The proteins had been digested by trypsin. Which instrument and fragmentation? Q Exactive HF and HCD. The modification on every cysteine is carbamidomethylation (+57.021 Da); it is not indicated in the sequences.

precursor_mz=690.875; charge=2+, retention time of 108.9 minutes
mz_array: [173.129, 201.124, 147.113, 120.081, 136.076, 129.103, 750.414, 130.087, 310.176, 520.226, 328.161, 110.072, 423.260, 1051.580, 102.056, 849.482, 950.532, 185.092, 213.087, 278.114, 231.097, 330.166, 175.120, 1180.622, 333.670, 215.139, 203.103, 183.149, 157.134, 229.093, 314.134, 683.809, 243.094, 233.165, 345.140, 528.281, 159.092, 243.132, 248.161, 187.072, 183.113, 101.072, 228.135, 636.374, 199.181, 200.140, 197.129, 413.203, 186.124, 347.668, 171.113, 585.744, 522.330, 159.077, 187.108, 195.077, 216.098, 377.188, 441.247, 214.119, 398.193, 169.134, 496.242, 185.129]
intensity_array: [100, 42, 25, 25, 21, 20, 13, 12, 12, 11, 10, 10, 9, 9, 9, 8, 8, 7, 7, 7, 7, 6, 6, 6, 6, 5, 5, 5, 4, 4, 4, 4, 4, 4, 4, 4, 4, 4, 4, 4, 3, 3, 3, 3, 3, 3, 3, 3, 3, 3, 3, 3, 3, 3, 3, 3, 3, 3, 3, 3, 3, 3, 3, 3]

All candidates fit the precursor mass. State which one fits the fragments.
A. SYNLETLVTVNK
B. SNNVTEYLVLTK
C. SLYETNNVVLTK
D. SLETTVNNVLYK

SLETTVNNVLYK, listed as D. Matching the b and y ions to the spectrum gives 1 for A, 2 for B, 4 for C and 12 for D.

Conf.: almost certain, 99%
Interpreted peaks: 147.113 y1 +K | 310.176 y2 +Y | 423.260 y3 +L | 522.330 y4 +V | 636.374 y5 +N | 750.414 y6 +N | 849.482 y7 +V | 950.532 y8 +T | 1051.580 y9 +T | 1180.622 y10 +E | 201.124 b2 +SL | 330.166 b3 +E | 129.103 y1-H2O | 130.087 y1-NH3 | 183.113 b2-H2O | 413.203 b4-H2O | 173.129 a2 | 185.092 internal-TT-H2O | 186.124 internal-VN-CO | 203.103 internal-TT | 213.087 internal-ET-H2O | 214.119 internal-VN | 215.139 internal-LE-CO | 229.093 internal-NN | 231.097 internal-ET | 243.132 internal-LE | 328.161 internal-VNN | 441.247 internal-NNVL | 102.056 Imm-E | 136.076 Imm-Y